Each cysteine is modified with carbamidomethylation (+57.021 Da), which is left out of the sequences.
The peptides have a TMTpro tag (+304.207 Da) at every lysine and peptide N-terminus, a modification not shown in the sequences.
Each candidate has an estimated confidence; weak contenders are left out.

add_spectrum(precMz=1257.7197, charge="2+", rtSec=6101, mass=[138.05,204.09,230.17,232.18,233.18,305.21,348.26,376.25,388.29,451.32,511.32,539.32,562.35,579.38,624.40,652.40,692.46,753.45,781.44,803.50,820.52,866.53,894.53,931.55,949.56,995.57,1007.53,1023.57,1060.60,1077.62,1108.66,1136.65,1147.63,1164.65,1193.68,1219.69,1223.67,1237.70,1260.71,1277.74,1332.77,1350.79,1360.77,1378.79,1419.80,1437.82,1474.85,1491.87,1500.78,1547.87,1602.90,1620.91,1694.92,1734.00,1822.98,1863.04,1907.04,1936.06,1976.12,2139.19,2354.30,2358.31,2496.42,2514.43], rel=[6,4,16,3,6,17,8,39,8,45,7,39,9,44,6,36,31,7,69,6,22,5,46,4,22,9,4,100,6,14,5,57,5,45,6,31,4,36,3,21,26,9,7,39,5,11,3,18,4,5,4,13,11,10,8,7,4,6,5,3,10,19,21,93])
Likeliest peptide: AYLELEITLSQEQIQK (confidence 99%)
Explained intensity: 91%; Backbone bonds with an ion: 15 of 15; Protein match: Reticulon-1 (Rtn1, Q64548); Precursor neutral mass: 2513.425 Da
Identified fragments: 1023.57 b6; 2514.43 parent; 781.44 b4; 1136.65 b7; 894.53 b5; 1164.65 y7; 451.32 y1; 579.38 y2; 539.32 b2; 1378.79 y9; 376.25 b1; 652.40 b3; 1237.70 b8; 692.46 y3; 1219.69 b8-18; 1332.77 b9-18; 949.56 y5; 820.52 y4; 1277.74 y8; 1491.87 y10; 305.21 whole tag; 1077.62 y6; 1620.91 y11; 1437.82 b10; 1694.92 b12; 1734.00 y12; 1350.79 b9; 562.35 y2-17; 995.57 a6; 348.26 a1; 1822.98 b13; 1863.04 y13; 753.45 a4; 511.32 a2; 1360.77 y9-18; 803.50 y4-17; 1936.06 b14; 1060.60 y6-17; 624.40 a3; 1419.80 b10-18; 1547.87 b11-18; 1147.63 y7-17; 866.53 a5; 1976.12 y14; 1108.66 a7; 1602.90 y11-18; 931.55 y5-18; 2139.19 y15; 1474.85 y10-17; 1260.71 y8-17

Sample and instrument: This sample is of Rattus norvegicus origin. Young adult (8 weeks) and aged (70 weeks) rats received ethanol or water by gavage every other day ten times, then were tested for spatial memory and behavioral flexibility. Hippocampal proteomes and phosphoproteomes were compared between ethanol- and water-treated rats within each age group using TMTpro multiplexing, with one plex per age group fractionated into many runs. The sample: material: hippocampus; time: young adult (8 weeks old at start); tmt mix: ethanol gavage and water gavage rats; fraction: 2. Cleavage enzyme: trypsin. MS instrument: Q Exactive HF.